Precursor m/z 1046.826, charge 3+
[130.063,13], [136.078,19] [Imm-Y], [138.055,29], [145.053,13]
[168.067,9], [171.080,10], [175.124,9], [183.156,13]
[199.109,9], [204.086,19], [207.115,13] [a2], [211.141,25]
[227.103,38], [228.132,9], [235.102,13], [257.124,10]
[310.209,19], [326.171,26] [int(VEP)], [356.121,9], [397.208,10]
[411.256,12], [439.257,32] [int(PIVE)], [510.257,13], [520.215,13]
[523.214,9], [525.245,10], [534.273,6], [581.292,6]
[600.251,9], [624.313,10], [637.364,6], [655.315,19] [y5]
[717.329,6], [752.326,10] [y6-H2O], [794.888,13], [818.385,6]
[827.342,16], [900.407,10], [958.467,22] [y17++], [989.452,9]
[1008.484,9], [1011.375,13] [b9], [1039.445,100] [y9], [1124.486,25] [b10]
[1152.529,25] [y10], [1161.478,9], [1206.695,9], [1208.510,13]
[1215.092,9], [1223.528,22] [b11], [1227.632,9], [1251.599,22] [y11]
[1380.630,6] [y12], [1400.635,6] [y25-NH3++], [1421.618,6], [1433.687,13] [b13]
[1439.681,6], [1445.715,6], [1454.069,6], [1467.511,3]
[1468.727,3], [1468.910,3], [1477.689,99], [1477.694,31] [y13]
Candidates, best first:
1. YASTC[+57.0215]QQN[+0.9840]GIVPIVEPEVLPDGDHDLDR - 0.60
2. YASTC[+57.0215]Q[+0.9840]QNGIVPIVEPEVLPDGDHDLDR - 0.15
3. YASTC[+57.0215]QQ[+0.9840]NGIVPIVEPEVLPDGDHDLDR - 0.10
Neutral mass: 3137.456 Da

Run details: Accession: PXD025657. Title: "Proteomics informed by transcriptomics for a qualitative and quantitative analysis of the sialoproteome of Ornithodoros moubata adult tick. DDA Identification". Organism(s): Ornithodoros moubata. The proteins underwent trypsin digestion. Acquisition instrument: TripleTOF 6600.